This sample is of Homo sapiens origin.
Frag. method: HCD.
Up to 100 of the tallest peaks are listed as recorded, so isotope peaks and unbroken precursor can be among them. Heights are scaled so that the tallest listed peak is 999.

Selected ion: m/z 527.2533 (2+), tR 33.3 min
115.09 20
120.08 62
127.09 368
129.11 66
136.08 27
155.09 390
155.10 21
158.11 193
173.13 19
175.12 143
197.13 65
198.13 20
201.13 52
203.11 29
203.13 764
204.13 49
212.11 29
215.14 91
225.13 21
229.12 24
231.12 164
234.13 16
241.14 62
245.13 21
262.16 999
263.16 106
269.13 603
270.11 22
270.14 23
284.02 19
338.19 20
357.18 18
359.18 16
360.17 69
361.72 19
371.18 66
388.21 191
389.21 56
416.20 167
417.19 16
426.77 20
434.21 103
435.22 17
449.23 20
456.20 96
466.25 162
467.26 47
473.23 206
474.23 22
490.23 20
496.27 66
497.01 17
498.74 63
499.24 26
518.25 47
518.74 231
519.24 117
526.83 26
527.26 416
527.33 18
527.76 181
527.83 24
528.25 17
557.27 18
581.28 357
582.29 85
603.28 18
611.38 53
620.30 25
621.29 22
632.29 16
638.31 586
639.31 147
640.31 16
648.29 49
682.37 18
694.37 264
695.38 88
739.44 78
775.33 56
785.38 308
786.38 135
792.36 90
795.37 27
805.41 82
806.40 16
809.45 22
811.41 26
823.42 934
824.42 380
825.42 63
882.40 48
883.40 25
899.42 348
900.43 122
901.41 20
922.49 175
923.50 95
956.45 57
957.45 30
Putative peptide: MVEIDQYR
Match confidence: tentative
Measured neutral mass: 1052.492 Da
Peak labels: 518.25 prec-H2O²⁺; 518.74 prec-NH3²⁺; 527.26 prec²⁺; 519.24 prec-NH3²⁺ 13C; 527.76 prec²⁺ 13C